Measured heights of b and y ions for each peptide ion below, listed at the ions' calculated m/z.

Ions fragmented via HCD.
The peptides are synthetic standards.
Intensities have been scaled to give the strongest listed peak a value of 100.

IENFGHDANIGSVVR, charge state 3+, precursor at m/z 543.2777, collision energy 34
175.119	42	y1+
243.134	29	b2+
274.187	11	y2+
357.177	5	b3+
373.256	9	y3+
407.180	2	b7++
442.698	2	b8++
460.288	21	y4+
499.720	2	b9++
517.309	100	y5+
534.283	27	y10++
562.794	15	y11++
630.393	17	y6+
636.328	12	y12++
693.350	26	y13++
698.326	1	b6+
744.436	16	y7+
757.871	14	y14++
813.353	3	b7+
815.473	22	y8+
884.390	4	b8+
930.500	30	y9+
998.433	17	b9+
1067.559	6	y10+
1124.581	9	y11+

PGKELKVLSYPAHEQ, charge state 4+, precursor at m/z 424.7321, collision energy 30
147.076	13	y1+
155.081	6	b2+
276.119	6	y2+
283.176	7	b3+
291.138	75	y5++
318.199	7	b9+++
327.203	4	b6++
376.737	7	b7++
412.219	10	b4+
413.178	35	y3+
433.279	7	b8++
476.795	39	b9++
484.215	28	y4+
525.303	12	b5+
558.327	9	b10++
581.268	100	y5+
653.398	6	b6+
752.466	4	b7+

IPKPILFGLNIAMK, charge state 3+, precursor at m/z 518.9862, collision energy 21
147.113	5	y1+
278.153	2	y2+
331.734	19	b6++
373.715	5	y7++
405.268	17	b7++
433.779	5	b8++
447.249	38	y8++
462.274	7	y4+
490.321	5	b9++
547.342	7	b10++
549.376	10	b5+
560.333	100	y10++
576.317	21	y5+
639.403	2	b12++
662.460	26	b6+
672.907	12	y12++
689.401	12	y6+
721.434	86	y13++
746.423	60	y7+
809.528	7	b7+
866.550	5	b8+
893.491	29	y8+
1216.712	5	y11+

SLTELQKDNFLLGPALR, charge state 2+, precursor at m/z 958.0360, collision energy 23
513.314	100	y5+
857.978	67	y15++
1115.621	67	y10+
1243.716	67	y11+
1371.774	67	y12+

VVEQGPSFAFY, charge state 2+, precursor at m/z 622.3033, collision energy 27
182.081	100	y1+
199.144	13	b2+
328.187	4	b3+
329.150	64	y2+
456.245	5	b4+
513.267	9	b5+
697.352	9	b7+
731.340	4	y6+
844.420	25	b8+
915.457	66	b9+
1062.526	16	b10+

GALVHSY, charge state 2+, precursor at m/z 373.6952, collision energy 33
129.066	44	b2+
182.081	18	y1+
242.150	6	b3+
269.113	13	y2+
309.666	11	y5++
406.172	100	y3+
505.241	41	y4+
618.325	22	y5+

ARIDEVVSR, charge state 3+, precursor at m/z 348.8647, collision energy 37
175.119	69	y1+
228.146	18	b2+
262.151	51	y2+
341.230	6	b3+
361.219	71	y3+
456.257	100	b4+
460.288	12	y4+
585.299	43	b5+
684.367	4	b6+

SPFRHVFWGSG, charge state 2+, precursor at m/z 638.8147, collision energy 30
163.071	14	y2+
185.092	9	b2+
220.093	8	y3+
313.164	5	b5++
362.698	28	b6++
406.172	31	y4+
436.232	47	b7++
488.262	12	b4+
529.272	43	b8++
553.241	13	y5+
557.783	96	b9++
595.299	8	y10++
601.299	20	b10++
625.320	23	b5+
724.389	66	b6+
789.368	4	y7+
871.457	100	b7+
945.469	7	y8+
1057.537	11	b8+
1092.537	8	y9+
1114.558	7	b9+

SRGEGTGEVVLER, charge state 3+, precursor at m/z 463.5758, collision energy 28
175.119	11	y1+
209.126	1	y3++
244.140	1	b2+
258.661	9	y4++
304.162	18	y2+
308.195	4	y5++
323.151	2	b7++
387.672	9	b8++
417.246	79	y3+
430.204	5	b4+
437.207	4	b9++
487.226	7	b5+
516.314	100	y4+
588.274	17	b6+
615.382	39	y5+
645.295	23	b7+
744.425	5	y6+
774.338	78	b8+
801.446	5	y7+
873.406	24	b9+
972.474	3	b10+

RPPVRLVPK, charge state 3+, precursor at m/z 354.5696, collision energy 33
147.113	20	y1+
244.166	23	y2+
254.161	11	b2+
303.695	100	b5++
360.237	64	b6++
409.772	67	b7++
450.282	9	b4+
453.300	4	y8++
458.298	5	b8++
719.468	2	b6+
808.540	7	y7+